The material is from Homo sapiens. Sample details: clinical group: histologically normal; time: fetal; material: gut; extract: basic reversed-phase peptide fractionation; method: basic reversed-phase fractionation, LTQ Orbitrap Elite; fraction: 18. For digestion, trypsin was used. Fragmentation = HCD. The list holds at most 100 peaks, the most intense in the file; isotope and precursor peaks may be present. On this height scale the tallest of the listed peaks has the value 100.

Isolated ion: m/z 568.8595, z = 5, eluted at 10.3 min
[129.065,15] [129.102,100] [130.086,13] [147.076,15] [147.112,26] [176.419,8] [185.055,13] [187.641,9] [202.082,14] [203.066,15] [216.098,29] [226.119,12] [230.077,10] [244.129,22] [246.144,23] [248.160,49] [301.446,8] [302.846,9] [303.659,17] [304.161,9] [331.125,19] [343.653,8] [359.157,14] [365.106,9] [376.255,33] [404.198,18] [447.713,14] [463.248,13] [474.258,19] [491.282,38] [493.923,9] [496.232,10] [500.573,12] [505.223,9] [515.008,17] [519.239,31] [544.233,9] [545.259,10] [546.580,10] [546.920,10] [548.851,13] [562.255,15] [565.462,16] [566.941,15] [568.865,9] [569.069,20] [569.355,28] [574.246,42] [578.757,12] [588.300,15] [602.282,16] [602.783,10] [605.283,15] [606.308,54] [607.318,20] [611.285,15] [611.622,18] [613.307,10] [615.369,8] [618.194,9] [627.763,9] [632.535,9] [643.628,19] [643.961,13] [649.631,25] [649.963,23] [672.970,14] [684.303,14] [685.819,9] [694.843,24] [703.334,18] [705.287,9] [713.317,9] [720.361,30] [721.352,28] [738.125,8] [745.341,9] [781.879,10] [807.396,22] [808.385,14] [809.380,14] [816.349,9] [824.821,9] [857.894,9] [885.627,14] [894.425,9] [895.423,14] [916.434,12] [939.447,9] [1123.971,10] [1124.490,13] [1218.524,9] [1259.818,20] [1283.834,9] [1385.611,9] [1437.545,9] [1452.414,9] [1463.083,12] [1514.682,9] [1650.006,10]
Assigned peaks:
| m/z | ion |
|---|---|
| 147.112 | y1 +K |
| 248.160 | y2 +T |
| 376.255 | y3 +K |
| 491.282 | y4 +D |
| 246.144 | y4++ |
| 606.308 | y5 +D |
| 303.659 | y5++ |
| 720.361 | y6 +N |
| 807.396 | y7 +S |
| 404.198 | y7++ |
| 894.425 | y8 +S |
| 447.713 | y8++ |
| 505.223 | y9++ +D |
| 1124.490 | y10 +N(+0.98) |
| 546.580 | y15+++ |
| 216.098 | b2 +TN |
| 331.125 | b3 +D |
| 574.246 | b5 +KD |
| 602.282 | b10++ |
| 694.843 | b12++ +GK |
| 916.434 | b16++ |
| 611.285 | b16+++ |
| 649.631 | b17+++ +D |
| 129.102 | y1-H2O |
| 130.086 | y1-NH3 |
| 474.258 | y4-NH3 |
| 588.300 | y5-H2O |
| 703.334 | y6-NH3 |
| 685.819 | b12-H2O++ |
| 565.462 | parent-NH3^5 |
| 185.055 | int. DS-H2O |
| 202.082 | int. SN |
| 203.066 | int. DS |
| 230.077 | int. ND |
| 244.129 | int. DK |
| 359.157 | int. DKD |
| 304.161 | y5++ M+1 |
| 602.783 | b10++ M+1 |
| 611.622 | b16+++ M+1 |
| 649.963 | b17+++ M+1 |
Matches:
- TNDKDEKKEDGKQAEN(+0.98)DSSNDDKTK (confidence 75%)
- TNDKDEKKEDGKQ(+0.98)AENDSSNDDKTK (confidence 20%)
Too few site-determining ions to place the modification firmly.
Taxon: Homo sapiens
Measured neutral mass: 2839.261 Da